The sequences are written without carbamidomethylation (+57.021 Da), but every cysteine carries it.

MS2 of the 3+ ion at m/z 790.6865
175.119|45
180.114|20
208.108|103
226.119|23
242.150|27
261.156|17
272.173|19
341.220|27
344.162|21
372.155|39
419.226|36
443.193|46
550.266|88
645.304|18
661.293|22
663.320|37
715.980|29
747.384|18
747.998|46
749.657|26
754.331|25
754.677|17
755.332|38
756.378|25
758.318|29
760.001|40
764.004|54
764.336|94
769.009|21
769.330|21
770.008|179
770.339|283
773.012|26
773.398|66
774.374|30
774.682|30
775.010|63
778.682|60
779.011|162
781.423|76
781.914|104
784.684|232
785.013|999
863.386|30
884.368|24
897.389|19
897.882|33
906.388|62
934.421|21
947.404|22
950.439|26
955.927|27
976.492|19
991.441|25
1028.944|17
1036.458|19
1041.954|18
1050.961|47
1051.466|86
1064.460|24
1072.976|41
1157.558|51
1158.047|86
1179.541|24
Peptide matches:
1. QPYAVSELAGHQTSAESWGTGR with a calcium ion in place of two protons (+37.947 Da) (unlocalised) (0.90)
From protein: Large ribosomal subunit protein uL4 (RPL4, P36578); Location: 50-71
Interpreted peaks:
mz,ion
785.013,prec-NH3³⁺
784.684,prec-H2O³⁺
208.108,b2-H2O
1051.466,y10
906.388,y17²⁺
747.998,y21³⁺
443.193,b4-NH3
175.119,y1
1072.976,y20²⁺
372.155,b3-NH3
663.320,y6
897.882,b17²⁺
863.386,y8
242.150,LAG internal
955.927,y18²⁺
950.439,y9
754.331,b14²⁺
991.441,y19²⁺
1179.541,y11
1064.460,y20-NH3²⁺
226.119,b2
947.404,y18-NH3²⁺
661.293,y19³⁺
1036.458,b10-H2O
897.389,y17-H2O²⁺
645.304,y6-H2O

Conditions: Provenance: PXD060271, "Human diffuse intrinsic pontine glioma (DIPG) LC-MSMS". Organism of origin: Homo sapiens. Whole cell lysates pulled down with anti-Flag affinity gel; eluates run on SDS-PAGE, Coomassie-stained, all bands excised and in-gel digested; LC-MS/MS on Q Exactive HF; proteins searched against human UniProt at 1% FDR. Conditions of this sample: material: cells; extract: anti-Flag immunoprecipitation. Peptides were generated by digestion with trypsin. Spectra were acquired by HCD fragmentation; the instrument was Q Exactive HF.